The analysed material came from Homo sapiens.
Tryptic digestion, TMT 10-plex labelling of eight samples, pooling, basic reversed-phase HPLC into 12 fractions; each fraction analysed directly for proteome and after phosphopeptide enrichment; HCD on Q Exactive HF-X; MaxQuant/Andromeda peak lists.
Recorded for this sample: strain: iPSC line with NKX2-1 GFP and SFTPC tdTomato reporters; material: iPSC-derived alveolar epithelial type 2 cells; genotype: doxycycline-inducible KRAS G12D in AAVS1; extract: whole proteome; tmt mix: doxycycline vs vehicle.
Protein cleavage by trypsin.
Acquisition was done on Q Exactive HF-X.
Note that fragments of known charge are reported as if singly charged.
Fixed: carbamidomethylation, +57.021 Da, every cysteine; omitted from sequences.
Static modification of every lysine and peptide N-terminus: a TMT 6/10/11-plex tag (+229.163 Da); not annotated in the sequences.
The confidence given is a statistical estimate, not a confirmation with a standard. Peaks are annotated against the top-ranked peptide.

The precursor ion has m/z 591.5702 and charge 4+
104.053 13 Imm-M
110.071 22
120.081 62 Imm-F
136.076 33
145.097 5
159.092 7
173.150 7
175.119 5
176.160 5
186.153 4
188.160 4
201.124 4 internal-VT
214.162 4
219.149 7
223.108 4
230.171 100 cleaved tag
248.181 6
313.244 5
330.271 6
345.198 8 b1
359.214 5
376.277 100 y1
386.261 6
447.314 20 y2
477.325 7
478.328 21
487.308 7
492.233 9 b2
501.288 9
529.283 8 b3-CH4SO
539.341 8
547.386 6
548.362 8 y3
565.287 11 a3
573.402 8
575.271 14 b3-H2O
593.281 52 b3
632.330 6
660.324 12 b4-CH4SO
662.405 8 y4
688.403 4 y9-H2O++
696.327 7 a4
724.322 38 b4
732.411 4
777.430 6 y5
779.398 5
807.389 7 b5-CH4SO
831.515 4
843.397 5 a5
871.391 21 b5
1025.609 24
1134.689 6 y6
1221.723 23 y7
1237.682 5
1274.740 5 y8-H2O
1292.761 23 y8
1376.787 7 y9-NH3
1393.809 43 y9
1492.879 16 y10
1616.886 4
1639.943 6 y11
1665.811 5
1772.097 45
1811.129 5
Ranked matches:
1) DM[+15.9949]TMFVTASKDNTAK (secure, 99%)
PTMs: oxidation on M2 | Elemental formula: C93[13C]12H174N21[15N]3O32S2 | Theoretical neutral mass: 2362.2481 Da | Precursor mass error: +1.5 ppm | Explained intensity: 68% | Backbone bonds with an ion: 14 of 14 | Residues the ladder does not order: none